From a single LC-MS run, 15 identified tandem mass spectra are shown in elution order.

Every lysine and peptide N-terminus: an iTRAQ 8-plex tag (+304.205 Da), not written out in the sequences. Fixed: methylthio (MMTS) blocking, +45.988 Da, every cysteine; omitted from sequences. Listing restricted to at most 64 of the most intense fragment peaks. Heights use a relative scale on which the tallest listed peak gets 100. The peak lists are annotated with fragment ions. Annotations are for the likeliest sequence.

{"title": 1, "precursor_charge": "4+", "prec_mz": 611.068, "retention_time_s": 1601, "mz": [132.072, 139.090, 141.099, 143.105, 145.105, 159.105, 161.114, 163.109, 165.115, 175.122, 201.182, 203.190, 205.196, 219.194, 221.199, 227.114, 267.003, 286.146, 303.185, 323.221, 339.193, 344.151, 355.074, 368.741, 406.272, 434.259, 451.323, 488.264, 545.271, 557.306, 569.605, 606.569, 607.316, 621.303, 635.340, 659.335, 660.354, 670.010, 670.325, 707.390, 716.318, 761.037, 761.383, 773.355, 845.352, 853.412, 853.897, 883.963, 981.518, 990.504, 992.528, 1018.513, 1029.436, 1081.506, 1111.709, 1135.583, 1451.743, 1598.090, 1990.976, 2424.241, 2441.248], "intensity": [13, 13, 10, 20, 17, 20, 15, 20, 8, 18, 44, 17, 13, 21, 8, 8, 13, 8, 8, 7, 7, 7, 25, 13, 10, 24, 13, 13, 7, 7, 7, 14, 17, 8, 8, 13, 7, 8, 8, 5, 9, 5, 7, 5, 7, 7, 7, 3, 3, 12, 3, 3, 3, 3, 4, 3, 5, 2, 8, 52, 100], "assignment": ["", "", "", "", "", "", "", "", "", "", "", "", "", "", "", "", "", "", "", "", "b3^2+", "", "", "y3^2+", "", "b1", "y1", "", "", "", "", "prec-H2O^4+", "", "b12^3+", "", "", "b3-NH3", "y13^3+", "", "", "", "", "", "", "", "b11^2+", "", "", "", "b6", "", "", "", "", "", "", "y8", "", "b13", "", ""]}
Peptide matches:
1. ESRPSEEREWDREK (prob. 90%)

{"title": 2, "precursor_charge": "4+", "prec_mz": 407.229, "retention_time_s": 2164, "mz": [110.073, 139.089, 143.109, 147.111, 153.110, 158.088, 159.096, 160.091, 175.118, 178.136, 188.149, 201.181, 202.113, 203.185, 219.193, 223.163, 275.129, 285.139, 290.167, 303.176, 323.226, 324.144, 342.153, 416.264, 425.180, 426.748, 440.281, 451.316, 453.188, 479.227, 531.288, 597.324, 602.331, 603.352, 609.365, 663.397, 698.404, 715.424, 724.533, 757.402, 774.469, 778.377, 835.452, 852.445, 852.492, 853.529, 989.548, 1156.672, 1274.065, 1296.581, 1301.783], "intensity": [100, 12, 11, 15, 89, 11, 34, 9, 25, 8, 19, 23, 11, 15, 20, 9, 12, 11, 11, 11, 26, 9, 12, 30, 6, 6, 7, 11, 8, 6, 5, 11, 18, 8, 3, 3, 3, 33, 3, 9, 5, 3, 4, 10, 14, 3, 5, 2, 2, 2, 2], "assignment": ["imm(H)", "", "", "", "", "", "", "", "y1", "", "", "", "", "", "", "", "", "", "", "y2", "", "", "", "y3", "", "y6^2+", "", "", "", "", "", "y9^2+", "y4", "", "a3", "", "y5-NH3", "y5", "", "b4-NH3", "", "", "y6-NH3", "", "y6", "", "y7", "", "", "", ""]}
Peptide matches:
1. QGFHHLWLQR (prob. 99%)

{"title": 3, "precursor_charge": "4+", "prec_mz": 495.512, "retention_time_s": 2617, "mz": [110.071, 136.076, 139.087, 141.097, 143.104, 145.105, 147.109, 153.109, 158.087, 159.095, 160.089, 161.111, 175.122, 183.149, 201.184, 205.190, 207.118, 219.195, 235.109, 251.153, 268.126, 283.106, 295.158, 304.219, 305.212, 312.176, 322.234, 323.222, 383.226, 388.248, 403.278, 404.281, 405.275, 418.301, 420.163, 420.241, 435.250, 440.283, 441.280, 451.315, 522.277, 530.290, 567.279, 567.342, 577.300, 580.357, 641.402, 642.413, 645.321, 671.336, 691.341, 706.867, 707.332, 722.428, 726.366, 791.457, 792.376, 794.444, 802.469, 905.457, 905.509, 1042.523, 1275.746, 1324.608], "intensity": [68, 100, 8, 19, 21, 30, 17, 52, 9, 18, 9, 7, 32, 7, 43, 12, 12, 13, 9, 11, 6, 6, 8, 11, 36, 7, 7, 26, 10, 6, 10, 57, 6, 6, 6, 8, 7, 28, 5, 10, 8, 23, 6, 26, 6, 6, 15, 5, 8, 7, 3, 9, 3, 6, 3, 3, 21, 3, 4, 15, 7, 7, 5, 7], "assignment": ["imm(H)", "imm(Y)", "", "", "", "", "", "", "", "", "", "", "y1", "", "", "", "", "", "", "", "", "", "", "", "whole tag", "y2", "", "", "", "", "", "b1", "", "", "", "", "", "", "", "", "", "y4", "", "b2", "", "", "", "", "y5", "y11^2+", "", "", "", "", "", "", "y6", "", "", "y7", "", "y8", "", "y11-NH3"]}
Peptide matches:
1. VYANGQHLFDFAHR (prob. 99%)

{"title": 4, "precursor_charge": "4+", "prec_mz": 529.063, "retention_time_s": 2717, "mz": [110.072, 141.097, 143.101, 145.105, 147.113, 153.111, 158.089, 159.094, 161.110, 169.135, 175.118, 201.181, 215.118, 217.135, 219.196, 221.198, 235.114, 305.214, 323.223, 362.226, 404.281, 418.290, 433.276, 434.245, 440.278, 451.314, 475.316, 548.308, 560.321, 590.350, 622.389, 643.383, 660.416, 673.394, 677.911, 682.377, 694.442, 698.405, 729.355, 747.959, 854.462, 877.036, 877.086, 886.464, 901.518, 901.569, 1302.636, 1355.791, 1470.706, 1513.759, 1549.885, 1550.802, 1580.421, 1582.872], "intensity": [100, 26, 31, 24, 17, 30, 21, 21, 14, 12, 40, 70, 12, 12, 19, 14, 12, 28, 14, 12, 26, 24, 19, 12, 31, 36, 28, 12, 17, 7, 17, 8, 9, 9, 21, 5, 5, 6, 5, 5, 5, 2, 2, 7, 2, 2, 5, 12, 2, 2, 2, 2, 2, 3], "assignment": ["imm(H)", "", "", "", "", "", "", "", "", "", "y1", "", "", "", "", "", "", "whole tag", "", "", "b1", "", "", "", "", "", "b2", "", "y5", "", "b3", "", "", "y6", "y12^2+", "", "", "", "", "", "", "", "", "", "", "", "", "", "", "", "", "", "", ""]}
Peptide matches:
1. VAFHPARPFLLVASQR (prob. 90%)

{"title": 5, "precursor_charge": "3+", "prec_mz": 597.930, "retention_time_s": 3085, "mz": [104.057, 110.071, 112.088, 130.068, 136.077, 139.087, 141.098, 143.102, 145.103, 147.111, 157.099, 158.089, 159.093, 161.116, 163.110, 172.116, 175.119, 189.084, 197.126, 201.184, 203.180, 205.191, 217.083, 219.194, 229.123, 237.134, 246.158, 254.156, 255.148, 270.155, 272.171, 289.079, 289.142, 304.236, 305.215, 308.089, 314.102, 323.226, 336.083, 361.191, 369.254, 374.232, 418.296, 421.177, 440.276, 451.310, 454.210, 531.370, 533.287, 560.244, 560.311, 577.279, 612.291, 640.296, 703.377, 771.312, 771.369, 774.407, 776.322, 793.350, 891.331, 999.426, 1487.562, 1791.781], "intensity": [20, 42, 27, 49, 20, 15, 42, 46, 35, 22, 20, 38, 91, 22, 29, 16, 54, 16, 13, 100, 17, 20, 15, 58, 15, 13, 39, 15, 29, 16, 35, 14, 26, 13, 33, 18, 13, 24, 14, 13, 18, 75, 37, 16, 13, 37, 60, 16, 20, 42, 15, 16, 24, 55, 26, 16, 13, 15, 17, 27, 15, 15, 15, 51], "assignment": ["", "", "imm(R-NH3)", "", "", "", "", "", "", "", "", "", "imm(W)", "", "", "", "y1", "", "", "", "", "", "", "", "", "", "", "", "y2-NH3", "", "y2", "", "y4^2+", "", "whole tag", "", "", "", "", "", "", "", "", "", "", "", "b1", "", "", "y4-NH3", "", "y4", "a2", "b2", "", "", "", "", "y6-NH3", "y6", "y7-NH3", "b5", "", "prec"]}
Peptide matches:
1. CWMIDSECRPR (prob. 99%)

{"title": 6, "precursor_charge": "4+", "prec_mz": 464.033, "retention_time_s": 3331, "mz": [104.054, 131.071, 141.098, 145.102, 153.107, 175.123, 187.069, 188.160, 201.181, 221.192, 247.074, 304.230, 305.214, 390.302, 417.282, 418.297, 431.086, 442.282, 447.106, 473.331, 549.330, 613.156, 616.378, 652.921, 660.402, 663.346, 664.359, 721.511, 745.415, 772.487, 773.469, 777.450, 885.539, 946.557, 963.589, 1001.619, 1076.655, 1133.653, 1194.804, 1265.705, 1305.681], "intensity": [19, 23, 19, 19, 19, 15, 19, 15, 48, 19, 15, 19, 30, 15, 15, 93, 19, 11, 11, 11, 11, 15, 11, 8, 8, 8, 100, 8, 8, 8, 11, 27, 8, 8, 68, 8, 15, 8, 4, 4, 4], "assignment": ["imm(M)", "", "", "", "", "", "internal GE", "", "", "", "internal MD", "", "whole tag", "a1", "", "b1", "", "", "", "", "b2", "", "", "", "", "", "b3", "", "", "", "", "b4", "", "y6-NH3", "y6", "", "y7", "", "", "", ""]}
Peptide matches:
1. LMDLLGEGLKR (prob. 99%)

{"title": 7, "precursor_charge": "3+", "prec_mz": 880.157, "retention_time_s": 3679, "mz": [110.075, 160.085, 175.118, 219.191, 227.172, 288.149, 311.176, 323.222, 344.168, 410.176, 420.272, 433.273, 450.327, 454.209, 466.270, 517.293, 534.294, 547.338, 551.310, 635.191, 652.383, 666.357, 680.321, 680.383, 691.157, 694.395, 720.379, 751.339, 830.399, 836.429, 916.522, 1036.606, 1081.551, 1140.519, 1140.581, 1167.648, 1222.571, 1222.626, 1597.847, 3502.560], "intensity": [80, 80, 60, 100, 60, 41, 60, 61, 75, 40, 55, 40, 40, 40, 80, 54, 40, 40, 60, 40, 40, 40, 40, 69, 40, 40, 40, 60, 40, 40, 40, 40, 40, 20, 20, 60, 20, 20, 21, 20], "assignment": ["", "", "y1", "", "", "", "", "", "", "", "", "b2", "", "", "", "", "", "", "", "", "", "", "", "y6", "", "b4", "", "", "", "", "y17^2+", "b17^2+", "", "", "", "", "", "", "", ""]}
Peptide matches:
1. GANFLTQILLRPGASDLTGSFR (prob. 90%)

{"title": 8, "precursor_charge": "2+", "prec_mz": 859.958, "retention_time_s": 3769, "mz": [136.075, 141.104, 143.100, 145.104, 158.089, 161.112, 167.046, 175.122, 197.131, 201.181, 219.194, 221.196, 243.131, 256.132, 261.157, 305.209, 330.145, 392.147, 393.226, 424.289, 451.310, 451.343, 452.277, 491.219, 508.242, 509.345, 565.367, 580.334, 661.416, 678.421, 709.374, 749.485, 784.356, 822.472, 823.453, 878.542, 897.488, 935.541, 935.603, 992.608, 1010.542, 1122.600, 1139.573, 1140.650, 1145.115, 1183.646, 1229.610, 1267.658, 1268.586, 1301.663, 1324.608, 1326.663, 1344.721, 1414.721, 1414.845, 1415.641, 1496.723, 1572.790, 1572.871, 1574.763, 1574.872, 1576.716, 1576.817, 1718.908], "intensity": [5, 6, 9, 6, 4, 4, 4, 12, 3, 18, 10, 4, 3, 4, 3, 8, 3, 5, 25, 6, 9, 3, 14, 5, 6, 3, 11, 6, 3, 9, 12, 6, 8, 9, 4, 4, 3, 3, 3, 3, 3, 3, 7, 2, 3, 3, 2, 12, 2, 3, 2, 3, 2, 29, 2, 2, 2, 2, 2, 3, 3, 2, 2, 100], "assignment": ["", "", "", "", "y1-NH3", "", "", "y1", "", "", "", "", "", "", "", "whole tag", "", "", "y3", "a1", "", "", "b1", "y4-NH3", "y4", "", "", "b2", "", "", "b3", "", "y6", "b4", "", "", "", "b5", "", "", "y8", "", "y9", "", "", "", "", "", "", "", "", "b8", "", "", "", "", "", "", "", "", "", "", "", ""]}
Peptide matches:
1. FQELIFEDFAR (prob. 99%)

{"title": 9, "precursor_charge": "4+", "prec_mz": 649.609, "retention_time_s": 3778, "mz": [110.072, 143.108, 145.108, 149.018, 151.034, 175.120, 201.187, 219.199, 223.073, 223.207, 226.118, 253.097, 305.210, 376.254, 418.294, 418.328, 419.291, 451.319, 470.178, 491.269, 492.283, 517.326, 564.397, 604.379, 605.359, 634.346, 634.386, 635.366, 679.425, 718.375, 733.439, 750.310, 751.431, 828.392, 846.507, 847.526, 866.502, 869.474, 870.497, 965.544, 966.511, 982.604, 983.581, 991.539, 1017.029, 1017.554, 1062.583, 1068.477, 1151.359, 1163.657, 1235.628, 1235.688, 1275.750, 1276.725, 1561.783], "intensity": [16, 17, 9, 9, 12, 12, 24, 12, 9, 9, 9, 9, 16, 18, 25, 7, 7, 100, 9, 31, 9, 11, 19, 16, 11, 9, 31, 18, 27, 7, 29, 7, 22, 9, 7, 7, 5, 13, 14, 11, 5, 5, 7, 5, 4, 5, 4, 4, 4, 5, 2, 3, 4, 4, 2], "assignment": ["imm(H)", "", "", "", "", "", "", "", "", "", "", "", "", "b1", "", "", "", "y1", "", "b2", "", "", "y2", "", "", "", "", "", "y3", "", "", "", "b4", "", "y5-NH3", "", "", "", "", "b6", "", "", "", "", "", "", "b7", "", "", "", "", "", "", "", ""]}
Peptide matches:
1. ADIFVDPVLHTACALDIK (prob. 90%)

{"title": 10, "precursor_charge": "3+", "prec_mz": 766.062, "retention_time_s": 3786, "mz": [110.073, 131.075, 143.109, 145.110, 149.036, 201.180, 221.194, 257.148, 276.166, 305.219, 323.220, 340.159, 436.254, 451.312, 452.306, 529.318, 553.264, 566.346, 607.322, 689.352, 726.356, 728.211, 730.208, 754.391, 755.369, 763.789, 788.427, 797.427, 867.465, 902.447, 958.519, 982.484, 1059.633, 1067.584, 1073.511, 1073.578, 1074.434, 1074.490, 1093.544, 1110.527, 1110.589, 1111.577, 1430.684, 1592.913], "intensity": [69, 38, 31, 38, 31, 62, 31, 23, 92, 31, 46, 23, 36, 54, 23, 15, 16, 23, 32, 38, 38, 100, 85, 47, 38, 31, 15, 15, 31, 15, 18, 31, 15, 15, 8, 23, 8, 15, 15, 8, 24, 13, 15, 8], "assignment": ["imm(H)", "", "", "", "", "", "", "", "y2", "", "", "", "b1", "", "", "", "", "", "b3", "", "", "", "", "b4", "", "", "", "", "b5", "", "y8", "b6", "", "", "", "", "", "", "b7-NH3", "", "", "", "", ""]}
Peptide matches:
1. MNGFIDQIDGIVHFETR (prob. 90%)

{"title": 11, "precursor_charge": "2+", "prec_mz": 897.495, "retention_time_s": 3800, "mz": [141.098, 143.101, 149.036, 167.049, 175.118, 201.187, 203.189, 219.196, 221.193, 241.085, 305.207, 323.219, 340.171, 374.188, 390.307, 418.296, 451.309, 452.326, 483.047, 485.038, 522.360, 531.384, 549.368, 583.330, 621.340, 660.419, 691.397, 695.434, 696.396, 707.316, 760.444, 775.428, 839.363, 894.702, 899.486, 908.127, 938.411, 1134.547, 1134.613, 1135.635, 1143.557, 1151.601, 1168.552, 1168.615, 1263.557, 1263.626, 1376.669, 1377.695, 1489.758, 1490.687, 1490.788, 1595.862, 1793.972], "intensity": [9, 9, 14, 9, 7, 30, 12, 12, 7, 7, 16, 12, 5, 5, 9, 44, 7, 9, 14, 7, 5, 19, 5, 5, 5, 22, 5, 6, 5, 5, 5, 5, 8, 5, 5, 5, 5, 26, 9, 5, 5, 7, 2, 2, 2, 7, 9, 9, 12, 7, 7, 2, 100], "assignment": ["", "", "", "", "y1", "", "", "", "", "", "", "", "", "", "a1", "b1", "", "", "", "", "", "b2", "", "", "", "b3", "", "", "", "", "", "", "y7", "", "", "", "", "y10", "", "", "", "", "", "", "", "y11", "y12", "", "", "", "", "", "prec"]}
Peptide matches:
1. LLEPVVSMSDMLR (prob. 90%)

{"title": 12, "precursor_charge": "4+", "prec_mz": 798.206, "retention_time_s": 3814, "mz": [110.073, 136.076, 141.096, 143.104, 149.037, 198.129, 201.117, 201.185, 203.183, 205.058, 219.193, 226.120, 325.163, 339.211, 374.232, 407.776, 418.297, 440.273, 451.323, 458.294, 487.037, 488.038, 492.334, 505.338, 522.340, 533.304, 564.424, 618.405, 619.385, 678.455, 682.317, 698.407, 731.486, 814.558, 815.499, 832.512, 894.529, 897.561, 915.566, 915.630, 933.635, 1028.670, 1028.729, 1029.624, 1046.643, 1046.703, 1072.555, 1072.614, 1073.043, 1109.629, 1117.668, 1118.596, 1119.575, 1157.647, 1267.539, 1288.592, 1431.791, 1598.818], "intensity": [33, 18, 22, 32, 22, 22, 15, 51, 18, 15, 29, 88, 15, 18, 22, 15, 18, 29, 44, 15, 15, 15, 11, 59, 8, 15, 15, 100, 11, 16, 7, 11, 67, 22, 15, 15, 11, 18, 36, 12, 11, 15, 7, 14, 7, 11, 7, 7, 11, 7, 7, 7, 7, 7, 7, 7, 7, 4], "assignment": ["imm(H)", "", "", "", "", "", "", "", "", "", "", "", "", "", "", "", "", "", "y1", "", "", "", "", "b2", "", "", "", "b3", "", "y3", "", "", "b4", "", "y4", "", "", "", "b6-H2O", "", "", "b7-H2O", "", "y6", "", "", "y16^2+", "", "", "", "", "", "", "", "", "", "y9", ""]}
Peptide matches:
1. SLLLTTIPQIGSTEWSETLHNLK (prob. 90%)

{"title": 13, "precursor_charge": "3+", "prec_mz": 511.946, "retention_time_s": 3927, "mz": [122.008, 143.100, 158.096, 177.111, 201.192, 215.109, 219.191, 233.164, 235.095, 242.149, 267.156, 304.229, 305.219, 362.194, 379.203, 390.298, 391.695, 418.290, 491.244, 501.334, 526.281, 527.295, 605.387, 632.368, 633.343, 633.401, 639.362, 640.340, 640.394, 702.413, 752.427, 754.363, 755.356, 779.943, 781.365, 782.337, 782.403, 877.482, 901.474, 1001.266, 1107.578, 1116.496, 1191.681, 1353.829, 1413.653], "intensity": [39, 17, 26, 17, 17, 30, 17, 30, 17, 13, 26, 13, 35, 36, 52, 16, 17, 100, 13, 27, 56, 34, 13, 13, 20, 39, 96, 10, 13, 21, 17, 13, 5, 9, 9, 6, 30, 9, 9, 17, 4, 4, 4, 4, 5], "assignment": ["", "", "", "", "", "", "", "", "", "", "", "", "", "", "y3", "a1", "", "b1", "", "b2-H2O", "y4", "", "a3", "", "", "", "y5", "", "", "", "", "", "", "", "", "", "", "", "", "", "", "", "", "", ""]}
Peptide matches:
1. ITNCILFFGR (prob. 90%)

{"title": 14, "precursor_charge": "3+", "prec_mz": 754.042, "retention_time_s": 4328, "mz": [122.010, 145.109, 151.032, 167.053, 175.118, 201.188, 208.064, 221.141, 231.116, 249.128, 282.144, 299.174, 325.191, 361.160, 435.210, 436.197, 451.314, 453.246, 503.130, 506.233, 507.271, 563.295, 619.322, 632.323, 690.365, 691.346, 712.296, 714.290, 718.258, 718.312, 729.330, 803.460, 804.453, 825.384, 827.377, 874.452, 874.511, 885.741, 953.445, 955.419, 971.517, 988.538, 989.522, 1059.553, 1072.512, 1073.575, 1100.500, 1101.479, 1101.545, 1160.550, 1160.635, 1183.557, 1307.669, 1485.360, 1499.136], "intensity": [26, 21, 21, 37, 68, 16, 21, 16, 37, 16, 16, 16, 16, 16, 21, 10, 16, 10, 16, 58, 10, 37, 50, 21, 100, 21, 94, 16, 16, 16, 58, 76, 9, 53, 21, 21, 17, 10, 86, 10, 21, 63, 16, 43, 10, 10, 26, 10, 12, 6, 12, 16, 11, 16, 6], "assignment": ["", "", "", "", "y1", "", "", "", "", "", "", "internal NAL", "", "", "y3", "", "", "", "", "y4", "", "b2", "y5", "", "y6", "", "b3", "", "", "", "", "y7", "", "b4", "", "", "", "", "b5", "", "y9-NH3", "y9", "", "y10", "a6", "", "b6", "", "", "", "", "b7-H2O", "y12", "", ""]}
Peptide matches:
1. EECLQFTANALALAMER (prob. 99%)

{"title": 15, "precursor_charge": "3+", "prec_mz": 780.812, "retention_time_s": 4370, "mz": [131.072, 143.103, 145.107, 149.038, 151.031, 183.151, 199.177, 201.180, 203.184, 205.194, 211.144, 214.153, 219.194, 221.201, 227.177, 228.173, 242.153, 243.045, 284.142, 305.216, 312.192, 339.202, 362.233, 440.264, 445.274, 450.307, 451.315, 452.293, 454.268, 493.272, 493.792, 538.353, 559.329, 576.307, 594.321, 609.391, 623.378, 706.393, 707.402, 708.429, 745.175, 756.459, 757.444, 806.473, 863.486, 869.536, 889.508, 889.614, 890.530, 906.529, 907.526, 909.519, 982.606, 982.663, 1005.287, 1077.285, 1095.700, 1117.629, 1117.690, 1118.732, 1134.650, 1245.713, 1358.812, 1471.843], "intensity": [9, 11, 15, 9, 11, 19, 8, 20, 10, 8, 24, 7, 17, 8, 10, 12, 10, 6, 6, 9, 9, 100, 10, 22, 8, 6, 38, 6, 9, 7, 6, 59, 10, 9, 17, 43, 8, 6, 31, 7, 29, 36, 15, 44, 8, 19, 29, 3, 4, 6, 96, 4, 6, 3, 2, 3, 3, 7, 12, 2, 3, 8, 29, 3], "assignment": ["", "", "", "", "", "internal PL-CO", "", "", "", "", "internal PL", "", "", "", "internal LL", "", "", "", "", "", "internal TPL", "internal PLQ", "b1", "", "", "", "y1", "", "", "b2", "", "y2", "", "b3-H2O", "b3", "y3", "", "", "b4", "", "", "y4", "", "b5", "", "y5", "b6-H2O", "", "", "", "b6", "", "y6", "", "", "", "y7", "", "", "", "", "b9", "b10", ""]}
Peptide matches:
1. GMTLVTPLQLLLFASK (prob. 99%)

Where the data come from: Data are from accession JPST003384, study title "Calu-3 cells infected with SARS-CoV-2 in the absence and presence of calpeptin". The sample derives from Homo sapiens. Protein digestion was performed with trypsin. Instrument: TripleTOF 5600.